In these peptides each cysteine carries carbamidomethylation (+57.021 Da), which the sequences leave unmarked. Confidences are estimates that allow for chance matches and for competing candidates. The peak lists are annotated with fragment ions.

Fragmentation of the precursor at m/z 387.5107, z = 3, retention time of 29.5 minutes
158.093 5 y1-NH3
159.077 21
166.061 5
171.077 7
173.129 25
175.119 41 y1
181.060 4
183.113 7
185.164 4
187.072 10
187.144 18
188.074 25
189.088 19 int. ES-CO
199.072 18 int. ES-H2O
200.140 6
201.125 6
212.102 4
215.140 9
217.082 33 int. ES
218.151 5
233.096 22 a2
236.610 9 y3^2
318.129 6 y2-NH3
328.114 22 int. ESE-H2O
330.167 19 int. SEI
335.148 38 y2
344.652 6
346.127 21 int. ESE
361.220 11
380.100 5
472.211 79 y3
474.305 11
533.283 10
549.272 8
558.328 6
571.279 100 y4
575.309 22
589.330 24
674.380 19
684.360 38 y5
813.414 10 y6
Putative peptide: MESEIVHCR, 99%
PTMs: only the fixed ones; Formula: C46H77N15O16S2; Calculated monoisotopic mass: 1159.5114 Da; Explained intensity: 63%; Backbone bonds with an ion: 6 of 8; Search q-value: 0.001; Protein match: Fucoxanthin chl a/c light-harvesting protein (Lhcr3, B8C2K6); Location: 165-173; Stretches of unproven order: M1-S3

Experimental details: Recorded for this sample: organism: Thalassiosira pseudonana; strain: CCMP1335; material: whole cells; treatment: cobalt added (no zinc); time: log phase; medium: EDTA-buffered trace metal seawater medium. Enzyme: trypsin. The instrument in this experiment was Q Exactive.